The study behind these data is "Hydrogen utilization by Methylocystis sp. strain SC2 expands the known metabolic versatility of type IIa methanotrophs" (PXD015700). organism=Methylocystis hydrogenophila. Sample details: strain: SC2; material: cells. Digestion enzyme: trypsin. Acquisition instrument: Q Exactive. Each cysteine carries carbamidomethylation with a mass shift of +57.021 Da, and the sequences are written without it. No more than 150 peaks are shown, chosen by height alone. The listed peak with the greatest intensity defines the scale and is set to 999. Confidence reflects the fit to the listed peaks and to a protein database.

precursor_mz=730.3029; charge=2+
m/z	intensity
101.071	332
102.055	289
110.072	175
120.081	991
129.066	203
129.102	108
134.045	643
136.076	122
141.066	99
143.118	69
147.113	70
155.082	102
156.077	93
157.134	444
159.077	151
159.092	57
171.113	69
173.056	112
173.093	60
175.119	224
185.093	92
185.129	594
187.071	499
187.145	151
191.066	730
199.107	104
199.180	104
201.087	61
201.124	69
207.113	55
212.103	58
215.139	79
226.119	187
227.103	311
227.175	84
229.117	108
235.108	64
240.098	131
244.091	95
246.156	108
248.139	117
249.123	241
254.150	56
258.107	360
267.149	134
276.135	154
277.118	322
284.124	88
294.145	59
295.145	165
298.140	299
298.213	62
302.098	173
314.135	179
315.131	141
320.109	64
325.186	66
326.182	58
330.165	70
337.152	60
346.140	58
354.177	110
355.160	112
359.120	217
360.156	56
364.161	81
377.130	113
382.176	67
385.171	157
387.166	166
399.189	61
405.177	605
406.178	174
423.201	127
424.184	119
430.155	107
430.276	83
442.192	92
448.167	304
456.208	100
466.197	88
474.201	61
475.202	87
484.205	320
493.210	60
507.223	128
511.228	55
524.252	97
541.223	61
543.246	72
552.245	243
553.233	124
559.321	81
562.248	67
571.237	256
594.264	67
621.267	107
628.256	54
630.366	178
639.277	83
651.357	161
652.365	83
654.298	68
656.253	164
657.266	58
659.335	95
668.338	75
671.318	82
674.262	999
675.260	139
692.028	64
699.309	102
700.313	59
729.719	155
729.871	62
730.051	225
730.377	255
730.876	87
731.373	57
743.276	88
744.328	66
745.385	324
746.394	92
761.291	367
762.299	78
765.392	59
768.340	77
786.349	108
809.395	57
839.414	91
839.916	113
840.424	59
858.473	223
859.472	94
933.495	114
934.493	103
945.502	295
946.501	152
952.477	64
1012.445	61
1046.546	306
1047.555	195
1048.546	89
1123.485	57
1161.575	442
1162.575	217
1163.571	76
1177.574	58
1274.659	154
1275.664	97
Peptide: FEQFFSPEAGEGD - secure, 99%
Theoretical neutral mass: 1458.5939 Da; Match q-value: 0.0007; Neutral mass: 1458.591 Da; Order not fixed by the main ion series: F1-E2, P7-E8
Interpreted peaks: 674.262 [y7]; 120.081 [F immonium]; 191.066 [y2]; 134.045 [y1]; 405.177 [b3]; 761.291 [y8]; 258.107 [int. EAG]; 101.071 [Q immonium]; 277.118 [b2]; 484.205 [int. PEAGE]; 448.167 [y5]; 298.140 [int. PEA]; 102.055 [E immonium]; 552.245 [b4]; 249.123 [a2]; 359.120 [y4-H2O]; 314.135 [int. SPE]; 406.178 [b3 13C]; 302.098 [y3-H2O]; 387.166 [b3-H2O]; 656.253 [y7-H2O]; 385.171 [int. SPEA]; 315.131 [int. AGEG]; 675.260 [y7 13C]; 240.098 [int. EAG-H2O]; 423.201 [int. QFF]; 377.130 [y4]; 355.160 [int. PEAG]; 173.056 [y2-H2O]; 786.349 [b6]; 430.155 [y5-H2O]; 699.309 [b5]; 524.252 [a4]; 244.091 [int. GEG]; 671.318 [a5]; 762.299 [y8 13C]; 768.340 [b6-H2O]; 382.176 [int. FFS]; 320.109 [y3]; 1012.445 [b8]; 541.223 [int. PEAGEG]; 700.313 [b5 13C]